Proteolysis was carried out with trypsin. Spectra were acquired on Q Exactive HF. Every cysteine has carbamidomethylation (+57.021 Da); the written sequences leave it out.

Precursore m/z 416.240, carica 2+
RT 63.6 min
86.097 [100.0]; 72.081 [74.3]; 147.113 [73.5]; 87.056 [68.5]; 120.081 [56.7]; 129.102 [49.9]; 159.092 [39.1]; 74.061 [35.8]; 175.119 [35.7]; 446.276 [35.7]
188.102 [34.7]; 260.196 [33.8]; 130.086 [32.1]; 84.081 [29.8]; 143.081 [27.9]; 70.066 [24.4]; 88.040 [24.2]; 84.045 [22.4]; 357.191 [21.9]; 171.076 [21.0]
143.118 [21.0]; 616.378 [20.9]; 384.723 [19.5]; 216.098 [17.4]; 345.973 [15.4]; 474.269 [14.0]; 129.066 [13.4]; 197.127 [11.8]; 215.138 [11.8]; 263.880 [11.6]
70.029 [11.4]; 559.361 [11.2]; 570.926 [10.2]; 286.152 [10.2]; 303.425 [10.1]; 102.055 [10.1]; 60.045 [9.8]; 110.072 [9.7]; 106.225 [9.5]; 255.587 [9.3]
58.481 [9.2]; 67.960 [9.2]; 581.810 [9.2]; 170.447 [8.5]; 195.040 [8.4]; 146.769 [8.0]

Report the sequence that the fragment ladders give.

The neutral mass of the precursor (m/z 416.240, 2+) is 830.465 Da.

The y ladder begins at 19.018 (water plus a proton) and is read from the C-terminus:
y1 147.113: +128.095 = K
y2 260.196: +113.083 = L/I
y3 446.276: +186.080 = W
y4 559.361: +113.085 = L/I
y5 616.378: +57.017 = G
Beyond the last y ion, up to the whole peptide (MH+): 215.09 = possibly N + T, or Q + S (order not shown)

Together the steps give <215.09>GLWLK, with each open stretch written as its mass. L is written for L/I.

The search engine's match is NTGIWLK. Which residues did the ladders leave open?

The gap of 215.09 is NT, calculated 215.091.
Whole peptide: calculated 830.465 Da, measured 830.465.

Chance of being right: 0.99
Explained peaks: 147.113 y1+, 260.196 y2+, 446.276 y3+, 559.361 y4+, 616.378 y5+, 216.098 b2+, 129.102 y1-H2O+, 130.086 y1-NH3+, 87.056 a1+, 188.102 a2+, 357.191 internal GIW, 74.061 imm. T, 84.081 imm. K-NH3, 86.097 imm. L/I, 159.092 imm. W